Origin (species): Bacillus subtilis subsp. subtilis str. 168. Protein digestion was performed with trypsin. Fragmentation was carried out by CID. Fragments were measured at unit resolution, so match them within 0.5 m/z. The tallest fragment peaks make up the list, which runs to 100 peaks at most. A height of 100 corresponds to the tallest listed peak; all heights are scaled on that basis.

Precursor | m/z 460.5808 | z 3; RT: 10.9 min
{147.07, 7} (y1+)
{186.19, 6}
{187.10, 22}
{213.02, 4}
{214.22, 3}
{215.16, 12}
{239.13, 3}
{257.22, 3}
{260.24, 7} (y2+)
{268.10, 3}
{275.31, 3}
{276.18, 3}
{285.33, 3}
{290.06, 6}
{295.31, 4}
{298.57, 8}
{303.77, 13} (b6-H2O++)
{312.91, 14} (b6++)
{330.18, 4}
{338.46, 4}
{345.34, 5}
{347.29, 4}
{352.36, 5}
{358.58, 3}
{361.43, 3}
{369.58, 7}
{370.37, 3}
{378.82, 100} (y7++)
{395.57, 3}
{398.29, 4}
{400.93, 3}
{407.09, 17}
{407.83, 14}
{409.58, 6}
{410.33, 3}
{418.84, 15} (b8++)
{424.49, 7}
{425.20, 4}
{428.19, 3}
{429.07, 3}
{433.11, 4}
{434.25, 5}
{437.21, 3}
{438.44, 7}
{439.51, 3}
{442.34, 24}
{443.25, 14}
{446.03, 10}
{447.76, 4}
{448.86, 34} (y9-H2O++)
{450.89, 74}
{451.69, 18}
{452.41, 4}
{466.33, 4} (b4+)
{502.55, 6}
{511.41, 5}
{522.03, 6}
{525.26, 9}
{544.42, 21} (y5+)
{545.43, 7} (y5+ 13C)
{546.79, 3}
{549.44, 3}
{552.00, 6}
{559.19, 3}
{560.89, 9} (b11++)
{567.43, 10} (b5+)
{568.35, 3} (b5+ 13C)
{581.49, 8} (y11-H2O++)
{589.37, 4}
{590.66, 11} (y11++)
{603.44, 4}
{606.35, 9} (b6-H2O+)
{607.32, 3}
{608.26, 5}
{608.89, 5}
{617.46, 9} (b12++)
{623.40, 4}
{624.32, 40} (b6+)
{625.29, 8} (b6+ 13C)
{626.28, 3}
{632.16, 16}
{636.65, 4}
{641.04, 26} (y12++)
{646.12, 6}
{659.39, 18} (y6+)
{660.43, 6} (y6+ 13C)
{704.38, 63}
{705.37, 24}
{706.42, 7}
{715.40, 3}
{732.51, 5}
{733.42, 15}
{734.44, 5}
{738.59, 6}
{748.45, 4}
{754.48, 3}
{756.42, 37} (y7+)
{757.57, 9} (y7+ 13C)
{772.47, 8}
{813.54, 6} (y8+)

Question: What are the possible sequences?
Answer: VTHQTGPDGQVIK 99%

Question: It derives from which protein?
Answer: Succinate--CoA ligase [ADP-forming] subunit beta (sucC, P80886), residues 82 to 94.

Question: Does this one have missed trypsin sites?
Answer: Missed cleavages: none.

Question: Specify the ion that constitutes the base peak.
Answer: m/z 378.82 = y7++; the last 7 residues (PDGQVIK), charge 2+.